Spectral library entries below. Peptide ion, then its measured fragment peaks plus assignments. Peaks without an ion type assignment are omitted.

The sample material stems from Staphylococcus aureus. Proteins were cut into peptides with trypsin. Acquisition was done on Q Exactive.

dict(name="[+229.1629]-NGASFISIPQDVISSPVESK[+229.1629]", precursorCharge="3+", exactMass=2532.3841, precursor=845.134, mz=[101.071, 120.081, 157.097, 169.134, 183.113, 185.092, 187.108, 197.128, 201.123, 215.103, 226.119, 230.170, 244.093, 326.171, 341.145, 344.213, 376.276, 401.235, 413.202, 440.214, 444.276, 463.307, 531.309, 541.294, 553.298, 559.304, 574.340, 592.350, 640.330, 678.377, 688.361, 691.419, 706.372, 770.461, 788.471, 791.461, 819.456, 857.494, 875.503, 878.494, 888.478, 906.488, 944.526, 962.536, 991.577, 1001.562, 1019.573, 1057.609, 1075.619, 1174.688, 1289.715, 1359.711, 1514.827], intensity=[2, 13, 2, 10, 5, 2, 1, 6, 3, 2, 28, 23, 6, 3, 100, 7, 20, 4, 1, 43, 3, 40, 2, 6, 8, 29, 5, 38, 3, 12, 10, 11, 55, 3, 96, 7, 44, 4, 34, 4, 82, 85, 5, 60, 13, 55, 45, 2, 27, 4, 5, 4, 8], assignment=["immonium Q", "immonium F", "int. SP-CO", "int. PV-CO", "int. IS-H2O", "int. SP", "int. DV-CO", "int. PV", "int. IS", "int. DV", "int. PQ", "tag ion", "int. QD", "int. PVE", "int. PQD", "b1", "y1", "b2", "int. SPVE", "int. PQDV", "a3", "y2", "a4", "b4-H2O", "int. PQDVI", "b4", "y3-H2O", "y3", "int. PQDVIS", "a5", "b5-H2O", "y4", "b5", "y5-H2O", "y5", "a6", "b6", "y6-H2O", "y6", "a7", "b7-H2O", "b7", "y7-H2O", "y7", "a8", "b8-H2O", "b8", "y8-H2O", "y8", "y9", "y10", "b11", "y12"])
Est. probability: 99%

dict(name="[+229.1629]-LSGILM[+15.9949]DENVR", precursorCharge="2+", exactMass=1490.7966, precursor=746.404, mz=[158.092, 175.119, 230.170, 257.160, 274.187, 315.259, 343.254, 371.204, 388.230, 402.291, 430.286, 487.307, 517.272, 572.396, 600.391, 632.298, 685.480, 713.475, 715.340, 796.512, 828.420, 911.539, 941.503, 975.537, 998.525, 1040.582, 1085.557, 1149.555, 1154.625], intensity=[8, 48, 97, 10, 8, 34, 44, 9, 25, 10, 22, 27, 100, 48, 61, 13, 16, 47, 12, 13, 17, 55, 5, 6, 19, 18, 65, 6, 20], assignment=["y1-NH3", "y1", "tag ion", "y2-NH3", "y2", "a1", "b1", "y3-NH3", "y3", "a2", "b2", "b3", "y4", "a4", "b4", "y5", "a5", "b5", "y6-CH4SO", "b6-CH4SO", "y7-CH4SO", "b7-CH4SO", "y8-CH4SO", "b7", "y9-CH4SO", "b8-CH4SO", "y10-CH4SO", "y10", "b9-CH4SO"])
Est. probability: 99%